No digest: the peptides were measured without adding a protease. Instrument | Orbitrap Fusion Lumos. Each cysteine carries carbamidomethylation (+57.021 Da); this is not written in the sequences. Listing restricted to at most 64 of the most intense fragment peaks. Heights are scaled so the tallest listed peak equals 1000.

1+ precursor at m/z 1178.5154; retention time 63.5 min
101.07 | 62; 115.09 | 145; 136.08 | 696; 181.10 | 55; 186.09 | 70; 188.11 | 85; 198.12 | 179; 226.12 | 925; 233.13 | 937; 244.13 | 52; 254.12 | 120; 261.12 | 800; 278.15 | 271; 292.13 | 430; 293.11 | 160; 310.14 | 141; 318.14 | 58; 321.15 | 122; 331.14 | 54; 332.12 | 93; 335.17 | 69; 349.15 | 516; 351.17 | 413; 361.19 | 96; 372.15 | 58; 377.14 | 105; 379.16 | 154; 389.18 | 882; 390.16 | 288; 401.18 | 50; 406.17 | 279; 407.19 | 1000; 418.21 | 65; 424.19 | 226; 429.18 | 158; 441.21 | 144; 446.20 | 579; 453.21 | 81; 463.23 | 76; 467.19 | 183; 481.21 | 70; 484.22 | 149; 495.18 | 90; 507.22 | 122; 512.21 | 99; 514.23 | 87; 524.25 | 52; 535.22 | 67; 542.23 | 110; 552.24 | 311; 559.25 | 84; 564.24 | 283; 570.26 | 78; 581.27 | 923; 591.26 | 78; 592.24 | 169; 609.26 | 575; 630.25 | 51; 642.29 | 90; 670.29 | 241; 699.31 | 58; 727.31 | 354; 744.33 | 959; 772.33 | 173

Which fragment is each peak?
m/z 407.19: y3
m/z 744.33: a6
m/z 233.13: a2
m/z 581.27: a5
m/z 389.18: y3-H2O
m/z 261.12: b2
m/z 136.08: immonium Y
m/z 446.20: internal PYQG
m/z 609.26: b5
m/z 349.15: internal YQG
m/z 292.13: y2-H2O
m/z 552.24: b4
m/z 424.19: b3
m/z 772.33: b6
m/z 592.24: b5-NH3
m/z 310.14: y2
m/z 512.21: internal YQGY
m/z 591.26: b5-H2O
m/z 570.26: y4
m/z 535.22: b4-NH3
m/z 101.07: immonium Q
m/z 318.14: internal GYP
m/z 524.25: a4

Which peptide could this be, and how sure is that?
1) YPYQGYPQY - 0.99

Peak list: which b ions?
b2, b3, b4, b5 and b6.

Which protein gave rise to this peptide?
Cysteine-rich and transmembrane domain-containing protein 1 (CYSTM1, Q9H1C7, Homo sapiens), residues 41 to 49.